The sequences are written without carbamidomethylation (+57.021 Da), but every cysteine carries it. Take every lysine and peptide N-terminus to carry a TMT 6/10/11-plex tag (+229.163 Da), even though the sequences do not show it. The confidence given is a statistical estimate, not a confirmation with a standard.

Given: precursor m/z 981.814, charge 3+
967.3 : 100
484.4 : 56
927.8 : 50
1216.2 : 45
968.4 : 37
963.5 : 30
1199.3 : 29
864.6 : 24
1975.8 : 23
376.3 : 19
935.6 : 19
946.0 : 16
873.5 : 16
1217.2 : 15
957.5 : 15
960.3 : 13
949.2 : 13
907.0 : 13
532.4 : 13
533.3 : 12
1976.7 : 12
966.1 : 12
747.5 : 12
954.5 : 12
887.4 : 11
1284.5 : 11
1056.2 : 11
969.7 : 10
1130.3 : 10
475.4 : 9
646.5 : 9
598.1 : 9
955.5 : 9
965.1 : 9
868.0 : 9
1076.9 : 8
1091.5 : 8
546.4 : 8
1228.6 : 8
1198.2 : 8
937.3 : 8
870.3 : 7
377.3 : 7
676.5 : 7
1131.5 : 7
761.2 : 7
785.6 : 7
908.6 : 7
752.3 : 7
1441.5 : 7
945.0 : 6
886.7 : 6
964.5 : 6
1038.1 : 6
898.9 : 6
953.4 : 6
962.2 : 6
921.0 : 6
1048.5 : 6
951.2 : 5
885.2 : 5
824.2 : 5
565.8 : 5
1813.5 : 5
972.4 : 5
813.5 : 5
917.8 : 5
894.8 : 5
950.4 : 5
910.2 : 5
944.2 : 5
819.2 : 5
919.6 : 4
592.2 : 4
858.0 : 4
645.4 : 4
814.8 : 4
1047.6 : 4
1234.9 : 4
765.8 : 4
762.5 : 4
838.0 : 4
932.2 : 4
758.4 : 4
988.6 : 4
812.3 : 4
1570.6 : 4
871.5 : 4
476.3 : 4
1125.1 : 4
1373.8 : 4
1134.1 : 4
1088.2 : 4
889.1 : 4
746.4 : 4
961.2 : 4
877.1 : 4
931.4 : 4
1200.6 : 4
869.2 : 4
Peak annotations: 376.3 y1+, 475.4 y2+, 546.4 y3+, 870.3 y6+, 967.3 y7+, 484.4 y7++, 565.8 y8++, 1373.8 y10+, 864.6 y13++, 944.2 y14++, 1056.2 b7+, 1216.2 b8+, 1441.5 b10+, 1570.6 b11+, 1813.5 b13+, 907.0 b13++, 1199.3 b18++, 1234.9 b19++, 1284.5 b20++, 951.2 b6-H2O+, 1076.9 b16-H2O++, 1130.3 y8+ or y18-H2O++, 476.3 y2+ isotope, 871.5 y6+ isotope, 968.4 y7+ isotope, 1217.2 b8+ isotope
What it could be:
  ICYSDTSCPQEDQYPPNIAVK: 99%
Modifications: only the fixed ones | Formula: C122[13C]8H201N29[15N]2O42S2 | Monoisotopic mass: 2942.4196 Da | Matched intensity: 43%

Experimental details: Origin (species): Homo sapiens. Recorded for this sample: run type: fraction series; material: hiPSC-derived pancreatic endocrine cells and adult pancreatic islets (mixed in TMT pool); extract: basic pH reversed-phase peptide fraction. The digestion used trypsin. Fragmentation was carried out by CID, with Orbitrap Fusion as the instrument. Fragment tolerance: 0.5 m/z.